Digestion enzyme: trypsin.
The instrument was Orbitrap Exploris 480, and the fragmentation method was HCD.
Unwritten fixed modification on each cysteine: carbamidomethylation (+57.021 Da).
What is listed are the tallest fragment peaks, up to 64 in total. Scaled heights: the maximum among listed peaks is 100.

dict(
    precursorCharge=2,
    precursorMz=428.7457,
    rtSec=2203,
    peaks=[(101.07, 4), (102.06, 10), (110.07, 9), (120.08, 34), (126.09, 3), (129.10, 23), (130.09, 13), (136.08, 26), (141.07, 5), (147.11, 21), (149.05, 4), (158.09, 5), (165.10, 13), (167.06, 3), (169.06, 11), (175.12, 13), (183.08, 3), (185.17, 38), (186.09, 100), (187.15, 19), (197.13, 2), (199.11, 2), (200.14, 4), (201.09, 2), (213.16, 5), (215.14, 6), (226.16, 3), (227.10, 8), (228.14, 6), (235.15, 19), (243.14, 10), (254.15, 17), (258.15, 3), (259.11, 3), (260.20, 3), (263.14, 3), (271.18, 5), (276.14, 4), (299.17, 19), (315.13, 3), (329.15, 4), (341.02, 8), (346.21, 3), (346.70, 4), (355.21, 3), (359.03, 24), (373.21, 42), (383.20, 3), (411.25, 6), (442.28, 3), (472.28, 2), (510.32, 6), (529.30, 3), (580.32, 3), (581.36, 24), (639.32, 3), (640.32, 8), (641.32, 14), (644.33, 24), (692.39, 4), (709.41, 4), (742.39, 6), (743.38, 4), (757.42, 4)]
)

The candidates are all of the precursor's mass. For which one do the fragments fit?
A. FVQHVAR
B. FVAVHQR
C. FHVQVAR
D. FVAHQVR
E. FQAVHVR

The answer is E. Tally of matched b and y ions: 3 for A, 3 for B, 3 for C, 3 for D and 7 for E.

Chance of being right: 99%
Assignments: 101.07 is imm. Q, 110.07 is imm. H, 120.08 is imm. F, 158.09 is y1-NH3+, 175.12 is y1+, 259.11 is b2-NH3+, 276.14 is b2+, 346.70 is y6-NH3++, 355.21 is y6++, 411.25 is y3+, 510.32 is y4+, 581.36 is y5+, 692.39 is y6-NH3+, 709.41 is y6+